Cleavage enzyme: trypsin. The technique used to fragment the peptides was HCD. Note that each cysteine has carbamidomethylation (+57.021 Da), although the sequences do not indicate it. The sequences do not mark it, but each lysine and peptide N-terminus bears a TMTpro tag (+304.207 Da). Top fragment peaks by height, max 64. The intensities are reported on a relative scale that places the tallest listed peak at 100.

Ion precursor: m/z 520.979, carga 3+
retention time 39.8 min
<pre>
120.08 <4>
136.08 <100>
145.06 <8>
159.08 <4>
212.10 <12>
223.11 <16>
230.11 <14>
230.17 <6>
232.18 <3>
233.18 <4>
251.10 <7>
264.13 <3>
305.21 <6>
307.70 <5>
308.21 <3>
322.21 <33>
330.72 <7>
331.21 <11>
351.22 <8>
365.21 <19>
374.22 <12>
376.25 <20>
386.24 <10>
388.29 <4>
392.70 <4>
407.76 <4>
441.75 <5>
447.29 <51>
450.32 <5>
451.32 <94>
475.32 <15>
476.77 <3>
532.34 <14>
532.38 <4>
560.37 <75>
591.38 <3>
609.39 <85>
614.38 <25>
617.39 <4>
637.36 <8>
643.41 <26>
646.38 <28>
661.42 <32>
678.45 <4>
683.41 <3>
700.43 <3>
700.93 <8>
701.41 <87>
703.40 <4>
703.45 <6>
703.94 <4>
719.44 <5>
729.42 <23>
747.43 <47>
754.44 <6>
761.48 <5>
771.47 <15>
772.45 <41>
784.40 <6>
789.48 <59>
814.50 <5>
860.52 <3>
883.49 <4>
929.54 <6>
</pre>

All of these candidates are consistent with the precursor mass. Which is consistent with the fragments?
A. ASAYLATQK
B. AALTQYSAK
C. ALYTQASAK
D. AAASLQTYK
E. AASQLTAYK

Option B, AALTQYSAK. Count of matched b and y ions: 2 for A, 8 for B, 3 for C, 5 for D and 5 for E.

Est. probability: 0.99
Annotation: y(1) = 451.32 | y(3) = 609.39 | y(4) = 772.45 | b(1) = 376.25 | b(2) = 447.29 | b(3) = 560.37 | b(4) = 661.42 | b(5) = 789.48 | y(3)-H2O = 591.38 | y(4)-H2O = 754.44 | y(5)-NH3 = 883.49 | y(5)-H2O++ = 441.75 | b(4)-H2O = 643.41 | b(5)-H2O = 771.47 | a(3) = 532.38 | a(5) = 761.48 | int(SA) = 159.08 | int(TQ-H2O) = 212.10 | int(YS-CO) = 223.11 | int(TQ) = 230.11 | int(YS) = 251.10 | Imm-Y = 136.08 | cleaved tag = 305.21